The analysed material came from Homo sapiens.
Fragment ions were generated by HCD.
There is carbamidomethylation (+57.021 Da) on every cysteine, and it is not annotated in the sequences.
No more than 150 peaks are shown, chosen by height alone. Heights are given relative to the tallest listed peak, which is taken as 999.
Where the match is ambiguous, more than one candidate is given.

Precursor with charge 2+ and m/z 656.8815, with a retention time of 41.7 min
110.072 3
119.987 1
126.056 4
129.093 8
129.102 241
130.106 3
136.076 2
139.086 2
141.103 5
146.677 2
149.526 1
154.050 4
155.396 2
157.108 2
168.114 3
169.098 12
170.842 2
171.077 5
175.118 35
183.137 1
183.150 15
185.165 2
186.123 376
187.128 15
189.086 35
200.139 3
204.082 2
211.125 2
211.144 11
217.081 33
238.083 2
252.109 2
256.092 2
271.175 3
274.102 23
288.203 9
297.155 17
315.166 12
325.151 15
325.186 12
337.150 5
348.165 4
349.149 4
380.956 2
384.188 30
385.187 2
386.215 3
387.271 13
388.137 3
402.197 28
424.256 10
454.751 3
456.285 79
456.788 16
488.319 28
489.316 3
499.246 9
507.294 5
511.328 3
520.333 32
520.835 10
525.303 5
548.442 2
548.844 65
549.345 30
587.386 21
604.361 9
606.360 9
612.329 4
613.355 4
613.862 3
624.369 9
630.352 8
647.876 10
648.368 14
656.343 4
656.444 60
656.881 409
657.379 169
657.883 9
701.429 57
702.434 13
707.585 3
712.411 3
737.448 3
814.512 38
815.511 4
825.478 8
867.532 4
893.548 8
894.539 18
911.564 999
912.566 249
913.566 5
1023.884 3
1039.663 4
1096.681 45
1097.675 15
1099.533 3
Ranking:
- SEGKPLNVTVIR (confident)
Formula: C57H101N17O18
Precursor error: -2.0 ppm
Matched intensity: 86%
Source protein: 26S proteasome non-ATPase regulatory subunit 9 (PSMD9, O00233)
Location: 183-194
Protein's organism: Homo sapiens
Precursor neutral mass: 1311.748 Da
Residues the ladder does not order: S1-E2
Explained peaks:
911.56: y8
656.88: parent++
186.12: int. GK
912.57: y8 13C
657.38: parent++ 13C
456.29: y8++
548.84: y10++
701.43: y6
1096.68: y10
814.51: y7
175.12: y1
189.09: a2
217.08: b2
520.33: y9++
549.35: y10++ 13C
384.19: b4-H2O
402.20: b4
488.32: y4
274.10: b3
587.39: y5
894.54: y8-NH3
297.16: int. EGK-H2O
456.79: y8++ 13C
187.13: int. GK 13C
183.15: int. PL-CO
648.37: parent-NH3++
702.43: y6 13C
387.27: y3
315.17: int. EGK
325.19: int. PLN
211.14: int. PL
647.88: parent-H2O++
520.84: y9++ 13C
424.26: int. PLNV
657.88: parent++ 13C2
499.25: b5
604.36: y11-H2O++
624.37: int. PLNVTV
288.20: y2
893.55: y8-H2O
913.57: y8 13C2
525.30: int. PLNVT
815.51: y7 13C
612.33: b6
1039.66: y9
271.18: y2-NH3
511.33: y9-H2O++
256.09: b3-H2O
157.11: y1-H2O